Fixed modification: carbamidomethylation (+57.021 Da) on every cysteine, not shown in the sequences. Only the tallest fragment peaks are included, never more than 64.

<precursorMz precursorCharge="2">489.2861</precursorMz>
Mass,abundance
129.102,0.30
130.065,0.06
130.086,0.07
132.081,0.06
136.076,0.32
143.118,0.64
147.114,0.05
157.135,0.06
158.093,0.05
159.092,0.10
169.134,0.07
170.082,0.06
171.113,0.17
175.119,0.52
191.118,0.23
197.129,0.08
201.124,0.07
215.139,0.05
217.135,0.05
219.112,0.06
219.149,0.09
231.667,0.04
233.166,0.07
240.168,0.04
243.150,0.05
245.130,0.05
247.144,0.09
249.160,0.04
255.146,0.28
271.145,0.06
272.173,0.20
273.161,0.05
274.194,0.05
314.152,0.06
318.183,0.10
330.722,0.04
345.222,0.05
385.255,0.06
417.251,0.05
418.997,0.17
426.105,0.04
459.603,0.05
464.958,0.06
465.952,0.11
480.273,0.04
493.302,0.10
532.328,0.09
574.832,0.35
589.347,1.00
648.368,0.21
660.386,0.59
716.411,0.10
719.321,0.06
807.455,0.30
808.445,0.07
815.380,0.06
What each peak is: y1 +R (175.12); y2 +P (272.17); y3 +L (385.26); y4 +F (532.33); y5 +G (589.35); y6 +A (660.39); y7 +F (807.46); b2 +GL (171.11); b3 +F (318.18); y1-NH3 (158.09); y2-NH3 (255.15); a2 (143.12); precursor-H2O 2+ (480.27); internal FA-CO (191.12); internal FA (219.11)
Call: GLFAGFLPR
How sure: 99%
Modifications: none
Elemental formula: C48H72N12O10
Explained intensity: 55%
Cleavages seen: 7 of 8
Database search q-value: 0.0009
Protein: Mitochondrial glutathione transporter SLC25A39 (SLC25A39, Q9BZJ4)
Precursor neutral mass: 976.558 Da

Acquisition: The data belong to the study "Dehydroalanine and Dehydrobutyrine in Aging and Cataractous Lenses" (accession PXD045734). The sample was obtained from Homo sapiens. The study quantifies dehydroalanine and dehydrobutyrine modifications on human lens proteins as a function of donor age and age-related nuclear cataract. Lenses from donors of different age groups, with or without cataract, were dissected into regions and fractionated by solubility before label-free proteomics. Experimental condition: material: lens fiber cells; extract: urea-insoluble fraction; lens region: cortex. Proteolytic enzyme: trypsin. Peptides were fragmented with HCD and the spectra were recorded on Q Exactive.